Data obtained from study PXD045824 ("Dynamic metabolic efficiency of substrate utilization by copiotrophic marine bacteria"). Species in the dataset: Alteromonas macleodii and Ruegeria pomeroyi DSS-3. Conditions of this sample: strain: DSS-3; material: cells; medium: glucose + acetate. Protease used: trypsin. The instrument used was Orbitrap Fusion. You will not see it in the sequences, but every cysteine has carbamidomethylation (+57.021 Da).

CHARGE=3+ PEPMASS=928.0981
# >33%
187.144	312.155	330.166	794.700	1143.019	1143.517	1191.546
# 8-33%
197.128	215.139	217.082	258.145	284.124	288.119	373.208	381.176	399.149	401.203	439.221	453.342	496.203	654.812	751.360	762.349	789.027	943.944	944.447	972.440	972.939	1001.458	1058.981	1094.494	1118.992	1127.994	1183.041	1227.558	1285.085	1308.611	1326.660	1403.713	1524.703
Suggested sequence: ITDAPPADDSYITNNRESAPTNYEK (0.99)
Precursor error: -0.2 ppm
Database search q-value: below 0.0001
Protein's organism: Ruegeria pomeroyi
Precursor neutral mass: 2781.272 Da
Order not fixed by the main ion series: I1-T2, S10-I12, T13-N14, N15-A19, P20-N22, Y23-K25
Peak identities: {"187.144": "a2", "197.128": "b2-H2O", "215.139": "b2", "217.082": "internal TD", "258.145": "y2-H2O", "284.124": "internal DAP", "288.119": "internal TDA", "312.155": "b3-H2O", "330.166": "b3", "373.208": "a4", "381.176": "internal DAPP", "399.149": "internal PADD", "401.203": "b4", "439.221": "y3", "496.203": "internal PPADD", "654.812": "y11^2", "751.360": "y6", "762.349": "y13^2", "943.944": "y16^2", "944.447": "y16^2 isotope", "972.440": "b18-NH3^2", "972.939": "b18-NH3^2 isotope", "1001.458": "y17^2", "1058.981": "y18^2", "1094.494": "y19^2", "1143.019": "y20^2", "1143.517": "y20^2 isotope", "1183.041": "y21-NH3^2", "1191.546": "y21^2", "1308.611": "y11"}